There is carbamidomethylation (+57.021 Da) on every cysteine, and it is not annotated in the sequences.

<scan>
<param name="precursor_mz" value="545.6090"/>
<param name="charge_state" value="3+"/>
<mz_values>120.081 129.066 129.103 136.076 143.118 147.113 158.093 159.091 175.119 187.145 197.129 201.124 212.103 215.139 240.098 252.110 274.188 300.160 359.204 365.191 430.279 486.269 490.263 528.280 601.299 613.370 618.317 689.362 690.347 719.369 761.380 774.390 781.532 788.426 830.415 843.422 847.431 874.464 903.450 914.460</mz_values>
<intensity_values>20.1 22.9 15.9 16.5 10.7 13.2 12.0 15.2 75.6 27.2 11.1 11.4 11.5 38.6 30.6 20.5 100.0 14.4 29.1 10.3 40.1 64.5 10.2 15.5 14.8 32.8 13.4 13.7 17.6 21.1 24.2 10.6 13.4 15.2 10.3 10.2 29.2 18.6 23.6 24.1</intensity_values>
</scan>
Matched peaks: y1 +R = 175.12, y2 +V = 274.19, y4 +PD = 486.27, y5 +D = 601.30, y7 +EI = 843.42, y8 +A = 914.46, y13^2 = 689.36, y1-17 = 158.09, b2-18 = 240.10, b8-18 = 774.39, internal GGH = 252.11, internal GGHL = 365.19
Sequence: EQVGGHLAEIDPDVR - high, 99%
PTMs: none; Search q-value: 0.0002; Species: Streptomyces rimosus; Neutral mass: 1633.805 Da

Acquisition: The sample was sourced from Streptomyces rimosus subsp. rimosus. Experimental condition: material: cells. The sample was digested using trypsin. Instrument for these spectra: Q Exactive HF. The peak lists were processed by MaxQuant, which moves fragments of known charge to their 1+ m/z.